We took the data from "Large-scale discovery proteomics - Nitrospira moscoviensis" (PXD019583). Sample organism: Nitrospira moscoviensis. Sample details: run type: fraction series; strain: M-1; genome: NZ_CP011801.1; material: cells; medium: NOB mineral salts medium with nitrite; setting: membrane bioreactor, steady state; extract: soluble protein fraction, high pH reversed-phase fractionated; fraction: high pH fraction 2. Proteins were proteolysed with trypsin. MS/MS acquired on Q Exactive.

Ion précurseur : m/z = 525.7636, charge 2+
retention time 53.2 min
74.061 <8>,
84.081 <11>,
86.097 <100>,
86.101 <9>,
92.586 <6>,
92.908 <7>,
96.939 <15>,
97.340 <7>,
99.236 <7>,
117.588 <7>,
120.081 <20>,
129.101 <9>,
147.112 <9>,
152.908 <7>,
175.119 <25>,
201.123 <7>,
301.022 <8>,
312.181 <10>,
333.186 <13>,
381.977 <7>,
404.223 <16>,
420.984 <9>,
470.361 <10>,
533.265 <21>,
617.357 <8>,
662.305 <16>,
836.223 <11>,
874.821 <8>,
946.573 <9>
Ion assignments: Imm-L/I 86.097, y1 175.119, y5 533.265, Imm-F 120.081, y6 662.305, y4 404.223, y3 333.186, Imm-T 74.061
Proposed peptide: QFIEEAGTR
Assignment confidence: confident
Mods: none; Chemical formula: C45H71N13O16; Theoretical neutral mass: 1049.5142 Da; Mass error: -1.5 ppm; Bond coverage: 5 of 8; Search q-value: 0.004; Source protein: PIN domain-containing protein (NITMOv2_3283, A0A0K2GFE7); Neutral mass: 1049.513 Da; Residues the ladder does not order: Q1-I3, G7-T8